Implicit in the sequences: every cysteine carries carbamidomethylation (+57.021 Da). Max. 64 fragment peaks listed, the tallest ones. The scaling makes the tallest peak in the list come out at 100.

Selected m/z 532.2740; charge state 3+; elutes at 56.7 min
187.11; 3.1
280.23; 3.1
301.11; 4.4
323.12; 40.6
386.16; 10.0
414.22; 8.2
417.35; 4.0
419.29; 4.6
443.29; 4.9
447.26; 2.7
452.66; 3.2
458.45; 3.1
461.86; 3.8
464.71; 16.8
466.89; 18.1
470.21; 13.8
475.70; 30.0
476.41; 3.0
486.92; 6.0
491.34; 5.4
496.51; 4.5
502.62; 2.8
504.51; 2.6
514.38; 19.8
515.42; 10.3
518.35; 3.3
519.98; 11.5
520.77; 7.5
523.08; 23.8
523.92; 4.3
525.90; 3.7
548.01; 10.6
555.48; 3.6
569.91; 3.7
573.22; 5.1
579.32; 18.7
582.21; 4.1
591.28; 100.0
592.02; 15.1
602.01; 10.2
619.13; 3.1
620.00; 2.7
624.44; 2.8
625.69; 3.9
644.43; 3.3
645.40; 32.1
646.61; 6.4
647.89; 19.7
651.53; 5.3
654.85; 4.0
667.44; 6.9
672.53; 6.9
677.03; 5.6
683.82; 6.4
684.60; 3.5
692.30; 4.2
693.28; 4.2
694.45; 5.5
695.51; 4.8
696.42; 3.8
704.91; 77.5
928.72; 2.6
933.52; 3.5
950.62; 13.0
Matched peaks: y3+ 419.29 | y5+ 645.40 | y5++ 323.12 | y9++ 548.01 | y10++ 591.28 | y11++ 647.89 | y12++ 704.91 | b2+ 187.11 | b3+ 301.11 | b4+ 414.22 | b6+ 667.44 | b9+ 950.62 | b9++ 475.70 | b9-H2O++ 466.89
Assignment: GENISR[+10.0083]PSVPESFR[+10.0083]
Confidence in the match: confident
Next best: none in contention
Elemental formula: C55[13C]12H107N13[15N]8O23 | Calculated mass: 1593.8014 Da | Precursor error: -0.8 ppm | Explained intensity: 54% | Bond coverage: 7 of 13 | Source protein: DNA-directed RNA polymerase subunit beta (rpoB, A6QEJ4) | Species: Staphylococcus aureus | Precursor neutral mass: 1593.800 Da

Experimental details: Sample from Staphylococcus aureus subsp. aureus str. Newman. Proteolysis: trypsin. The fragments were produced by CID. The fragment scans are low resolution (about ±0.5 m/z).